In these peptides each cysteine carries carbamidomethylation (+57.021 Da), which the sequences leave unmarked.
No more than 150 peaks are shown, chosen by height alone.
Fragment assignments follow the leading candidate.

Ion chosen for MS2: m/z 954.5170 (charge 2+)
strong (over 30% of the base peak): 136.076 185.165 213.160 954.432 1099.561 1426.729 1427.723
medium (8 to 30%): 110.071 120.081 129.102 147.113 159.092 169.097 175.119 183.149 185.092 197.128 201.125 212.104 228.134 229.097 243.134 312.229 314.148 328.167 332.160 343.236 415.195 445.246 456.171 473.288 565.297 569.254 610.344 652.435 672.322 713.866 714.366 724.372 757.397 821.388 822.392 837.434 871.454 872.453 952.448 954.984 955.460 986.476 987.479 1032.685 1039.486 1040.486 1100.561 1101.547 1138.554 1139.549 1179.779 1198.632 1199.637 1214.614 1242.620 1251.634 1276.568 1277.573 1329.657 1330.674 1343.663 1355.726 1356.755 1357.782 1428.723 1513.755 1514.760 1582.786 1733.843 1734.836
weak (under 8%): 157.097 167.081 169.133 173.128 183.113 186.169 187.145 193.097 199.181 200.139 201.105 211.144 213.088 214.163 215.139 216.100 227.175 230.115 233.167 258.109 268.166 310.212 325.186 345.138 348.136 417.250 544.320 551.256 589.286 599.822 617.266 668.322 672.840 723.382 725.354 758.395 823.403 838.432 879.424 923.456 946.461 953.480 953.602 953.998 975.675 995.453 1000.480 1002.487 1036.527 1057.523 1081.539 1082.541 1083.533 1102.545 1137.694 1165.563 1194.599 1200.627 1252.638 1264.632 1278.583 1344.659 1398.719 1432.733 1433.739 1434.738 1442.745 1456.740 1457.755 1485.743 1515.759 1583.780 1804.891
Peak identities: immonium F 120.08 | y(1)-H2O 129.10 | y(1) 147.11 | a(2) 185.17 | a(2) isotope 186.17 | b(2) 213.16 | b(2) isotope 214.16 | int PSF-H2O 314.15 | int PSF 332.16 | int LPSF 445.25 | y(6) 723.38 | y(7)-NH3 821.39 | y(9) 952.45 | y(10) 1039.49 | y(10) isotope 1040.49 | y(11) 1138.55 | y(11) isotope 1139.55 | y(12) 1251.63 | y(12) isotope 1252.64 | y(13) 1398.72 | y(14) 1485.74 | y(15) 1582.79 | y(15) isotope 1583.78
Best candidate: VILPSFLVSGGDGFQMIK (99%)
Formula: C89H142N20O24S
Monoisotopic mass: 1907.0227 Da
Precursor error: -1.7 ppm
Bonds covered: 10 of 17
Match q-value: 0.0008
Protein match: 5'-nucleotidase (NT5E, Q05927)
Location: 495-512
Species: Bos taurus
Measured neutral mass: 1907.019 Da

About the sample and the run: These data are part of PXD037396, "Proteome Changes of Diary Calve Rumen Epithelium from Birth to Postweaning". The sample was obtained from Bos taurus. Rumen epithelium ground in liquid nitrogen, lysed in urea buffer, reduced, alkylated, acetone precipitated, trypsin digested and C18 desalted. Label-free nanoLC-MS/MS on a C18 column with a Q Exactive HF, data-dependent top-40 HCD. Sample conditions: strain: Holstein; material: rumen epithelium. Protein cleavage by trypsin. The measurements used Q Exactive HF as the mass spectrometer and HCD for fragmentation.